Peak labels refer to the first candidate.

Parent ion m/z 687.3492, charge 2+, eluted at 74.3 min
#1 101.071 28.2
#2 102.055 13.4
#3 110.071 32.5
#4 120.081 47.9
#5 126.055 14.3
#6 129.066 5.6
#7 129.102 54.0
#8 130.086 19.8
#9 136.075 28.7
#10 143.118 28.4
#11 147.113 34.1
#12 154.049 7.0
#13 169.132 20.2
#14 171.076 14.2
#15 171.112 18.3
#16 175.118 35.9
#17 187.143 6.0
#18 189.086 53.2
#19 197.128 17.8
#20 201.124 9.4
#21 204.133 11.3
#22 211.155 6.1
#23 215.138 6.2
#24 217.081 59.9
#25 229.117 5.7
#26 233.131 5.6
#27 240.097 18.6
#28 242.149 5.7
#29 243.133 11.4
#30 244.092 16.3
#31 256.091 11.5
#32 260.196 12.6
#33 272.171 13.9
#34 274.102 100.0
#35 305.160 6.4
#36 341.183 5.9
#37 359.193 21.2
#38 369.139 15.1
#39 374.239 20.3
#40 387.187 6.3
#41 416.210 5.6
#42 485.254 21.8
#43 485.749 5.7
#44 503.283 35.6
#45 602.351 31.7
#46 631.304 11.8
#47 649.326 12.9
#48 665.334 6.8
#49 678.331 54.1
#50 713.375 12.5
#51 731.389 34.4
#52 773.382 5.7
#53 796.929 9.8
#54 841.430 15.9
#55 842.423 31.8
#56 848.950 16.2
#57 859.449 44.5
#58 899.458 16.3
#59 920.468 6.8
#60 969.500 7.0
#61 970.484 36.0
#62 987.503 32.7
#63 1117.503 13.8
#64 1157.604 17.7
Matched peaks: 147.11 = y1, 260.20 = y2, 374.24 = y3, 503.28 = y4, 602.35 = y5, 731.39 = y6, 859.45 = y7, 987.50 = y8, 1157.60 = y10, 217.08 = b2, 274.10 = b3, 387.19 = b4, 129.10 = y1-H2O, 130.09 = y1-NH3, 713.38 = y6-H2O, 841.43 = y7-H2O, 842.42 = y7-NH3, 969.50 = y8-H2O, 970.48 = y8-NH3, 485.25 = y8-H2O²⁺, 485.75 = y8-NH3²⁺, 256.09 = b3-H2O, 189.09 = a2, 359.19 = a4, 678.33 = parent-H2O²⁺, 143.12 = internal GL-CO, 171.11 = internal GL, 201.12 = internal EV-CO, 229.12 = internal EV, 242.15 = internal LQ, 244.09 = internal EN, 101.07 = Q immonium, 102.06 = E immonium
ID: SEGLQQEVENLK 99%
Calculated monoisotopic mass: 1372.6834 Da
Precursor error: +0.3 ppm
Explained intensity: 67%
Cleavages seen: 10 of 11
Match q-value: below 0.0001
From protein: Dynactin subunit 1 (MEDL_2336, A0A8S3PUC1)
Location: 372-383
Neutral mass: 1372.684 Da

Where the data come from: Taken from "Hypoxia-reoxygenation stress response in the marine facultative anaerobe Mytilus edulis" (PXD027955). The biological material was derived from Mytilus edulis. The sample: material: digestive gland mitochondria; extract: phosphoprotein enrichment; treatment: hypoxia-reoxygenation (10 min anoxia, 15 min reoxygenation). Enzymatic digestion was performed using trypsin. Analysis was carried out on Q Exactive.